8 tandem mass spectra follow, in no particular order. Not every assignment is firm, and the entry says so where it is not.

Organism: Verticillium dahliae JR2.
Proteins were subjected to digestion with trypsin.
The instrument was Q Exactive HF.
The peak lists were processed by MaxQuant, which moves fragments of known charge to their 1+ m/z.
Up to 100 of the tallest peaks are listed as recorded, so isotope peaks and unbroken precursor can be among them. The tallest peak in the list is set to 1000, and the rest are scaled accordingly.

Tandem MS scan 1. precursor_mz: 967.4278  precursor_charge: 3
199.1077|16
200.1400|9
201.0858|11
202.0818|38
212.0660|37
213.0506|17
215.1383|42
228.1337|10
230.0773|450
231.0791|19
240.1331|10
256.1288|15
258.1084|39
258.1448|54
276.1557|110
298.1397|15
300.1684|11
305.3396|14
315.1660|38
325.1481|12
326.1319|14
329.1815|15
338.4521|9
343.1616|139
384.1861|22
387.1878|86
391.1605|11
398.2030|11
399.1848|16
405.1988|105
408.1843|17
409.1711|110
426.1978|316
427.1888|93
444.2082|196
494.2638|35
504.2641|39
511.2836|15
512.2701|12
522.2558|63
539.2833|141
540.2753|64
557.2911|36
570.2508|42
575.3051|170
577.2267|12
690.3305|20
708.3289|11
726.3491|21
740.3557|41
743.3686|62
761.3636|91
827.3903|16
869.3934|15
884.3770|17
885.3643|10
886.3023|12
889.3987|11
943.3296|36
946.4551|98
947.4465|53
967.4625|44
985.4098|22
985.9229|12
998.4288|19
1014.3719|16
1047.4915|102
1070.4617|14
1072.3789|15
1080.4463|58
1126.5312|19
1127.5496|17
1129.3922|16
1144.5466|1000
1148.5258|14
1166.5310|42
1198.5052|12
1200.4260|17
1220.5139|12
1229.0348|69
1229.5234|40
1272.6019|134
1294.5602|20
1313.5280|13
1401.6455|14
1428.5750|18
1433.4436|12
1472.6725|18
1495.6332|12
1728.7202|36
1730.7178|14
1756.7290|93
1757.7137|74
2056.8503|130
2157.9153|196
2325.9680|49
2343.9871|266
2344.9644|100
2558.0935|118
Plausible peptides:
* DNLTLWTSSDSGEAEGAPTGQADAVEEK, carrying a sodium ion in place of a proton (+21.982 Da) at an undetermined site (90%)
Ion assignments: 1144.5466 (y11); 230.0773 (b2); 426.1978 (b4-H2O); 2343.9871 (y23); 2157.9153 (y22); 444.2082 (b4); 575.3051 (y5); 539.2833 (b5-H2O); 343.1616 (b3); 1272.6019 (y13); 2056.8503 (y21); 2558.0935 (y25); 276.1557 (y2); 405.1988 (y3); 1047.4915 (y10); 946.4551 (y9); 1756.7290 (b17); 427.1888 (b4-NH3); 761.3636 (y7); 387.1878 (y3-H2O); 1229.0348 (y24^2+); 540.2753 (b5-NH3); 743.3686 (b6); 258.1448 (y2-H2O); 2325.9680 (b23); 215.1383 (int. LT); 570.2508 (int. PTGQAD); 258.1084 (int. AEG); 504.2641 (y4); 202.0818 (a2); 315.1660 (a3); 212.0660 (b2-H2O); 557.2911 (b5); 1728.7202 (a17); 384.1861 (int. PTGQ); 985.4098 (y20^2+); 726.3491 (b6-NH3); 690.3305 (y6); 1126.5312 (y11-H2O); 231.0791 (b2 iso1); 1428.5750 (b13); 1472.6725 (y15); 213.0506 (b2-NH3); 884.3770 (y18^2+); 827.3903 (b7-NH3); 199.1077 (int. PT); 329.1815 (int. NLT); 256.1288 (int. PTG); 1070.4617 (y22-H2O^2+); 326.1319 (b3-NH3); 1401.6455 (y14); 325.1481 (b3-H2O); 1220.5139 (y24-NH3^2+); 300.1684 (int. LW); 201.0858 (int. AE); 228.1337 (int. NL); 200.1400 (int. NL-CO)

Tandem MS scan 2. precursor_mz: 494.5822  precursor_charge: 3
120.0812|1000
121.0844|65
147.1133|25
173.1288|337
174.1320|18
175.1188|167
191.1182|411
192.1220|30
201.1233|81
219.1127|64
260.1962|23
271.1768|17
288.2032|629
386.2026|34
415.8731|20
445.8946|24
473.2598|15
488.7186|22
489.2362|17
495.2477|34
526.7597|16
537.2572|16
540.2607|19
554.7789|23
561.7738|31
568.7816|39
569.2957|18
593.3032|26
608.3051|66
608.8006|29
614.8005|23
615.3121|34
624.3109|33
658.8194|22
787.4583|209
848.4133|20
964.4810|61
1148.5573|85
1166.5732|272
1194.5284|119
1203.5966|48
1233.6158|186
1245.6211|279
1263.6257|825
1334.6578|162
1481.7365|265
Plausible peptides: none found

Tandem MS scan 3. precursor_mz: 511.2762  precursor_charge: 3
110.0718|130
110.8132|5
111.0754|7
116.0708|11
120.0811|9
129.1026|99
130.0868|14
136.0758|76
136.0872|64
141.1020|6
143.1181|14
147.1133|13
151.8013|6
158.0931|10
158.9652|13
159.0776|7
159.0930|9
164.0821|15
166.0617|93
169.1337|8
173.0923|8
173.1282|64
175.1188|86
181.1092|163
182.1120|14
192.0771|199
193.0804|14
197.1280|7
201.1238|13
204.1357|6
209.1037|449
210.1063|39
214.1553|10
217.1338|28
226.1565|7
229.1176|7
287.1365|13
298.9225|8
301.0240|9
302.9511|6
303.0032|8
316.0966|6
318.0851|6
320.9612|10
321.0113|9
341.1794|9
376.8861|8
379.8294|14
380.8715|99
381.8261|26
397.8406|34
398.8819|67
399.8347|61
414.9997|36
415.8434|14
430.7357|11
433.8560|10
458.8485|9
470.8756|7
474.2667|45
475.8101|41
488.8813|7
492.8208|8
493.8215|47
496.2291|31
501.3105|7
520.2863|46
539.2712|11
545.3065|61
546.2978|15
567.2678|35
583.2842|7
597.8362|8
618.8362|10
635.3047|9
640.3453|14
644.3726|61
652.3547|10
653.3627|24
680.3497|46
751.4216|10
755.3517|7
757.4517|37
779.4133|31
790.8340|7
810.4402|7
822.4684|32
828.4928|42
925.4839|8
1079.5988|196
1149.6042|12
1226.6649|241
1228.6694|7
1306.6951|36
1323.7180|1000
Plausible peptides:
* AHPFGH(+57.02)ALVAGIER (55%)
Ion assignments: 1323.7180 (y12); 209.1037 (b2); 1226.6649 (y11); 1079.5988 (y10); 181.1092 (a2); 110.0718 (imm. H); 175.1188 (y1); 545.3065 (y5); 644.3726 (y6); 680.3497 (int. PFGH(+57.02)AL); 474.2667 (y4); 828.4928 (y8); 210.1063 (b2 iso1); 757.4517 (y7); 1306.6951 (y12-NH3); 567.2678 (int. PFGH(+57.02)A); 496.2291 (int. PFGH(+57.02)); 653.3627 (y12-H2O^2+); 182.1120 (a2 iso1); 287.1365 (y2-NH3); 158.0931 (y1-NH3); 120.0811 (imm. F); 1228.6694 (b12); 111.0754 (imm. H iso1)

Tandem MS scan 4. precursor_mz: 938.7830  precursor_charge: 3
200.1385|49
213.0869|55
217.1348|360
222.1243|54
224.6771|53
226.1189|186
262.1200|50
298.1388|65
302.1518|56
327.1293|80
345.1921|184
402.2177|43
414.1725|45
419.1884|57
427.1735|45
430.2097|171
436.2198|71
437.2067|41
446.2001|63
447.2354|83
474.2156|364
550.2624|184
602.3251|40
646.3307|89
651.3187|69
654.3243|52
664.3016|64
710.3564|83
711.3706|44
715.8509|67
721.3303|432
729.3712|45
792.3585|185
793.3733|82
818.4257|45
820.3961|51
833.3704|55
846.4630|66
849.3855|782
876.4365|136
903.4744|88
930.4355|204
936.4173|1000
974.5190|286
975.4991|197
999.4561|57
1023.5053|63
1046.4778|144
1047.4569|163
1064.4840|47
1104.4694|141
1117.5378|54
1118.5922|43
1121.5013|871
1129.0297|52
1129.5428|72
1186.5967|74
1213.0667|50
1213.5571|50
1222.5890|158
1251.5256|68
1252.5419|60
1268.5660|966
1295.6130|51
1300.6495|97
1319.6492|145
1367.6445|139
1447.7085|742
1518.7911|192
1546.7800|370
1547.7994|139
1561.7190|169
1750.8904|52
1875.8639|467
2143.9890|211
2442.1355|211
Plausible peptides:
* AGPFGQLFRPDNFVFGQSGAGNNW(+31.99)AK (90%)
Ion assignments: 936.4173 (y9); 1268.5660 (y12); 1121.5013 (y11); 849.3855 (y8); 1447.7085 (b13); 721.3303 (y6); 1546.7800 (b14); 974.5190 (b9); 2143.9890 (y19); 2442.1355 (y22); 1518.7911 (a14); 226.1189 (b3); 792.3585 (y7); 550.2624 (y4); 430.2097 (b5); 1047.4569 (y10-NH3); 1046.4778 (y10-H2O); 1104.4694 (y11-NH3); 1367.6445 (y13); 1300.6495 (b12); 327.1293 (int. PDN); 1186.5967 (b11); 436.2198 (y3); 1251.5256 (y12-NH3); 715.8509 (b13-NH3^2+); 664.3016 (y5); 419.1884 (y3-NH3); 302.1518 (int. GPF); 213.0869 (int. PD); 654.3243 (b7-NH3); 1129.0297 (y20^2+); 1750.8904 (b16); 1213.0667 (y22-NH3^2+); 262.1200 (int. NF); 200.1385 (y2-H2O); 1064.4840 (y10); 818.4257 (b8)

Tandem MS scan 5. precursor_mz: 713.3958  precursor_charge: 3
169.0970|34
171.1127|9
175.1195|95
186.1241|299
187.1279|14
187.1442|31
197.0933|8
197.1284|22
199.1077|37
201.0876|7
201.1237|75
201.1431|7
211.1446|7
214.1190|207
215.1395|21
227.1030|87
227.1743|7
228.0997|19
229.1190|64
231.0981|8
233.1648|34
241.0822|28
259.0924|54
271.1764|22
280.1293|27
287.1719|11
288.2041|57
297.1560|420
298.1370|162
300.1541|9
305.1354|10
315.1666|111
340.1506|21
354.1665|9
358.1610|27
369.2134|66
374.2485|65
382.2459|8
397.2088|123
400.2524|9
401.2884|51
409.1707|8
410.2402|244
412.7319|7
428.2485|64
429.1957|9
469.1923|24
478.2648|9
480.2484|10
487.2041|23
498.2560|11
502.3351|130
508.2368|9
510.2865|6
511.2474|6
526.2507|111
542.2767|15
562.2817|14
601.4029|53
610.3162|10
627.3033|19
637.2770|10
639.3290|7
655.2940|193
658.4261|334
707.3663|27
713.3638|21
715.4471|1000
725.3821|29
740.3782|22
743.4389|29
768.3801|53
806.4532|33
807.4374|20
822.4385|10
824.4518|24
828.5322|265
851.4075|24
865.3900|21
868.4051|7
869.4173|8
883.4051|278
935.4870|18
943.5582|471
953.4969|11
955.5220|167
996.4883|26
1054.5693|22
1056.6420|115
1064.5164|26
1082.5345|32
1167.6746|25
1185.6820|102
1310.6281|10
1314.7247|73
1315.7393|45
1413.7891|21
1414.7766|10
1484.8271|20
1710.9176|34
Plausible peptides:
* NVTIPEAVEEIDIGGVTLIR (99%)
Ion assignments: 715.4471 (y7); 943.5582 (y9); 297.1560 (b3-H2O); 658.4261 (y6); 186.1241 (a2); 828.5322 (y8); 410.2402 (b4-H2O); 214.1190 (b2); 655.2940 (int. PEAVEE); 298.1370 (b3-NH3); 502.3351 (y4); 397.2088 (int. PEAV); 1056.6420 (y10); 526.2507 (int. PEAVE); 315.1666 (b3); 1185.6820 (y11); 175.1195 (y1); 227.1030 (int. PE); 201.1237 (int. VT); 1314.7247 (y12); 428.2485 (b4); 229.1190 (int. VE); 288.2041 (y2); 259.0924 (int. EE); 601.4029 (y5); 401.2884 (y3); 1315.7393 (y12 iso1); 199.1077 (int. PE-CO); 1710.9176 (y16); 1082.5345 (b10); 187.1442 (int. TI-CO); 725.3821 (b7); 241.0822 (int. EE-H2O); 707.3663 (b7-H2O); 358.1610 (int. VEE); 1064.5164 (b10-H2O); 1167.6746 (y11-H2O); 824.4518 (b8); 487.2041 (int. EEID); 271.1764 (y2-NH3); 197.1284 (int. TI-H2O); 340.1506 (int. VEE-H2O); 215.1395 (int. TI); 1413.7891 (y13); 1484.8271 (y14); 807.4374 (y15^2+); 935.4870 (b9-H2O); 187.1279 (a2 iso1); 287.1719 (a3); 953.4969 (b9); 300.1541 (int. EAV); 429.1957 (int. EAVE); 400.2524 (a4); 171.1127 (int. AV); 231.0981 (int. EE-CO); 197.0933 (b2-NH3); 211.1446 (int. IP); 227.1743 (int. LI); 201.0876 (int. EA)

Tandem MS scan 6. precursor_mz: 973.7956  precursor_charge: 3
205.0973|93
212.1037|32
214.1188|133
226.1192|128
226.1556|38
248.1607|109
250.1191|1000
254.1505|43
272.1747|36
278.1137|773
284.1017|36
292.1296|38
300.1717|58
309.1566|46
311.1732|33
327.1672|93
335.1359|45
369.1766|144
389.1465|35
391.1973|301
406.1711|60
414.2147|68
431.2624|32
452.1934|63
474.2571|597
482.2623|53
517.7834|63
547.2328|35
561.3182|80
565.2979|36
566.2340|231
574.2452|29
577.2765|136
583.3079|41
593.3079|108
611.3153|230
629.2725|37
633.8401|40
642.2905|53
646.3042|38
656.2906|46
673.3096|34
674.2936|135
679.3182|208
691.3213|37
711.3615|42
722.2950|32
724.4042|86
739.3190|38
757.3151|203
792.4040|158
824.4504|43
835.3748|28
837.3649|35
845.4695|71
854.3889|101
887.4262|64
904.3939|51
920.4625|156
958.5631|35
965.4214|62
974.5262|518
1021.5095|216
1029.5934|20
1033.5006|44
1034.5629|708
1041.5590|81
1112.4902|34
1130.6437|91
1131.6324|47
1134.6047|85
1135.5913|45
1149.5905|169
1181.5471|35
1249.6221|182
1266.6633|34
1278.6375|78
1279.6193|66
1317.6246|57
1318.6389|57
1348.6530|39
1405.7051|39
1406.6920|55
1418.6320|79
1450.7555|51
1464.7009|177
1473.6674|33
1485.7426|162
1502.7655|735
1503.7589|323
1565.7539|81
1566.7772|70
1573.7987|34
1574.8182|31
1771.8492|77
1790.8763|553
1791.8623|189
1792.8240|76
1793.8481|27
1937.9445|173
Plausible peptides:
* (+57.02)-GYLWNYGAFPQTWEDPNVIHPETK (60%)
Ion assignments: 250.1191 (a2); 278.1137 (b2); 1034.5629 (y9); 474.2571 (y4); 1790.8763 (y15); 391.1973 (b3); 611.3153 (y5); 757.3151 (int. PQTWED); 1464.7009 (y12); 1937.9445 (y16); 1149.5905 (y10); 577.2765 (b4); 674.2936 (b5-NH3); 214.1188 (int. NV); 226.1192 (int. PQ); 248.1607 (y2); 593.3079 (y5-H2O); 854.3889 (b6); 327.1672 (int. PQT); 724.4042 (y6); 1565.7539 (y13); 561.3182 (int. PNVIH); 1278.6375 (y11); 414.2147 (int. LWN); 887.4262 (y15-NH3^2+); 517.7834 (y9^2+); 965.4214 (b8-NH3); 406.1711 (int. NYGA); 300.1717 (int. LW); 642.2905 (int. PQTWE); 309.1566 (int. PQT-H2O); 335.1359 (int. NYG); 1033.5006 (y18^2+); 292.1296 (int. YGA); 691.3213 (b5); 272.1747 (int. LW-CO); 837.3649 (b6-NH3); 673.3096 (b5-H2O); 1112.4902 (b9-NH3); 311.1732 (int. PNV); 212.1037 (int. PN)

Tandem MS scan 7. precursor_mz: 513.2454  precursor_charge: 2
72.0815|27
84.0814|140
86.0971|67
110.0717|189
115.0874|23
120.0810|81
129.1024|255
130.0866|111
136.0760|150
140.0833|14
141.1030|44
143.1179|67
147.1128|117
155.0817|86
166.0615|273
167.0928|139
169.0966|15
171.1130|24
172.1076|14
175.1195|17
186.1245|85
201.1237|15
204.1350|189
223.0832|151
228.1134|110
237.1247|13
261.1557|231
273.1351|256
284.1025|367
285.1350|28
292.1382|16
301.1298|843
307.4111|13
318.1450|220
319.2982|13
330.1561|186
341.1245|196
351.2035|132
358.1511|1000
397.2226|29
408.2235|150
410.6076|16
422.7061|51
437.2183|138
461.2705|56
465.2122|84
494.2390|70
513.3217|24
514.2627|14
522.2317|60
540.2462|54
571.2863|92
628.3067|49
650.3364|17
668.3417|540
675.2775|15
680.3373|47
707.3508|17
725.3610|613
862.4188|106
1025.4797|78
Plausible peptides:
* YH(+57.02)PGYFGK (45%)
Ion assignments: 358.1511 (b2); 668.3417 (y6); 129.1024 (y1-H2O); 318.1450 (int. PGY); 204.1350 (y2); 110.0717 (imm. H); 330.1561 (a2); 136.0760 (imm. Y); 84.0814 (imm. K-NH3); 351.2035 (y3); 147.1128 (y1); 130.0866 (y1-NH3); 862.4188 (y7); 571.2863 (y5); 186.1245 (y2-H2O); 465.2122 (int. PGYF); 120.0810 (imm. F); 1025.4797 (precursor); 522.2317 (int. PGYFG)

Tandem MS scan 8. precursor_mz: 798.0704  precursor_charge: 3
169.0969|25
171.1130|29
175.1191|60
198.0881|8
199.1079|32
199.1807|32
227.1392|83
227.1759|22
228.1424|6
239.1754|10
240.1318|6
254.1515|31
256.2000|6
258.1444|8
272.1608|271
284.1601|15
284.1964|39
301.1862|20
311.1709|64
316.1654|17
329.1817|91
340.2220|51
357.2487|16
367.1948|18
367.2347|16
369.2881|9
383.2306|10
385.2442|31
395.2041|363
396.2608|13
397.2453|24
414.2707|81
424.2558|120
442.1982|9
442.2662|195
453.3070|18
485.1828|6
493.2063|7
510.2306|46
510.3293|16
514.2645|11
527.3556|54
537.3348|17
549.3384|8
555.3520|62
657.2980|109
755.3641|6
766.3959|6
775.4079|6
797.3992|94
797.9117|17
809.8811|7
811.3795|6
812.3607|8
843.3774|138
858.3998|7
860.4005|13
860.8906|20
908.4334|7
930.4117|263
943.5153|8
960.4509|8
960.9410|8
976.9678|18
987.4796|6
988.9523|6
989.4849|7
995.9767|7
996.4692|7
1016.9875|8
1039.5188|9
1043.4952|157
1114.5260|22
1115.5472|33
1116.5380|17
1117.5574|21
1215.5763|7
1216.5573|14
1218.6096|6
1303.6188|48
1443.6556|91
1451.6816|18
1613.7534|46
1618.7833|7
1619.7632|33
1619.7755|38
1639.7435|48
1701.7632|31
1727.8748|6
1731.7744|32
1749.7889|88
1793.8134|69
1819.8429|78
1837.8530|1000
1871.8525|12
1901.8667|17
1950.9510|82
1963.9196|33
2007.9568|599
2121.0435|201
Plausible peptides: unidentified